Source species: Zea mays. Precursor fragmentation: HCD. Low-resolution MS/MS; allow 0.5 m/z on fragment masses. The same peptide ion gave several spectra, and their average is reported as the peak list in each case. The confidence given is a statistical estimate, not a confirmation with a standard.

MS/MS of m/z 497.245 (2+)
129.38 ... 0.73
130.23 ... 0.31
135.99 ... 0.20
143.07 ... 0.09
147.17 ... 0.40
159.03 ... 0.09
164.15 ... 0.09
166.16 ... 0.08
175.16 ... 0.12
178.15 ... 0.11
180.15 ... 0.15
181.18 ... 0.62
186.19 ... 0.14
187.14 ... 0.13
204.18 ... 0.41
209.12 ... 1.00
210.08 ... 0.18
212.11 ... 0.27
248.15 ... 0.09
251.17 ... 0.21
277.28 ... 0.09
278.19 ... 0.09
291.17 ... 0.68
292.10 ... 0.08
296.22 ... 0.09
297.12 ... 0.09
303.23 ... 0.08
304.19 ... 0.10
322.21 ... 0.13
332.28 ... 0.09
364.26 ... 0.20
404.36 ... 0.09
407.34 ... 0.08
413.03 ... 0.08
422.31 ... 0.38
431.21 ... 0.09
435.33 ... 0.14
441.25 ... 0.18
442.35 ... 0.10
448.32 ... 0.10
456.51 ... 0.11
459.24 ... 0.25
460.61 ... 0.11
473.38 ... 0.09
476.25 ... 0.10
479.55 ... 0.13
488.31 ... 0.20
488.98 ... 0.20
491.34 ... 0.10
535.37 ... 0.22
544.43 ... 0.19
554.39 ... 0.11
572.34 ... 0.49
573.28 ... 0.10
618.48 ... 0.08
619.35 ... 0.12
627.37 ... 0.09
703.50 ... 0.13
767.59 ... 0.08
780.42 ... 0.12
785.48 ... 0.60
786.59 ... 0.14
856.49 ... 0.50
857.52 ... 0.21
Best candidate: HASYLMSGK
Assignment confidence: 99%
Elemental formula: C43H68N12O13S
Order not fixed by the main ion series: none
Ions assigned:
135.99 imm Y
147.17 y(1)
181.18 a(2)
186.19 y(2)-H2O
204.18 y(2)
209.12 b(2)
278.19 b(3)-H2O
291.17 y(3)
296.22 b(3)
422.31 y(4)
441.25 b(4)-H2O
459.24 b(4)
488.31 p-H2O++
535.37 y(5)
554.39 b(5)-H2O
572.34 b(5)
573.28 b(5) isotope
703.50 b(6)
767.59 y(7)-H2O
785.48 y(7)
786.59 y(7) isotope
856.49 y(8)
857.52 y(8) isotope